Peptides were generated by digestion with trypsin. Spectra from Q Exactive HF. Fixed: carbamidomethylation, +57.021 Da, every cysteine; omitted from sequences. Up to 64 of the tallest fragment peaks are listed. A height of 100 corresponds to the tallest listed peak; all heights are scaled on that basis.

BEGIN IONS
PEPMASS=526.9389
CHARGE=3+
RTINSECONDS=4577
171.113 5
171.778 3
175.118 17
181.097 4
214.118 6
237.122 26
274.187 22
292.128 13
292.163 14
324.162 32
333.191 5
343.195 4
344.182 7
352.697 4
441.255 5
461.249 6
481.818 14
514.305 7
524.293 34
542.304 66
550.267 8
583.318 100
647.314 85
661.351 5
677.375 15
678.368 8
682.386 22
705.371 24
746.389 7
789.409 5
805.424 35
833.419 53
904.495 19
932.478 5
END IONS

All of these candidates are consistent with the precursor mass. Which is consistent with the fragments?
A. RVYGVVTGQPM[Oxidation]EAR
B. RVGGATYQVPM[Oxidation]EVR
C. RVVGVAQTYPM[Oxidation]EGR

B, that is, RVGGATYQVPM[Oxidation]EVR.

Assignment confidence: 0.99
What each peak is:
175.118 → y1
274.187 → y2
550.267 → y4
647.314 → y5
324.162 → y5++
746.389 → y6
441.255 → b5
542.304 → b6
705.371 → b7
833.419 → b8
932.478 → b9
583.318 → y5-CH4SO
292.163 → y5-CH4SO++
682.386 → y6-CH4SO
524.293 → b6-H2O
344.182 → b7-H2O++
514.305 → a6
677.375 → a7
805.424 → a8
904.495 → a9
214.118 → int(VGG)
292.128 → int(YQ)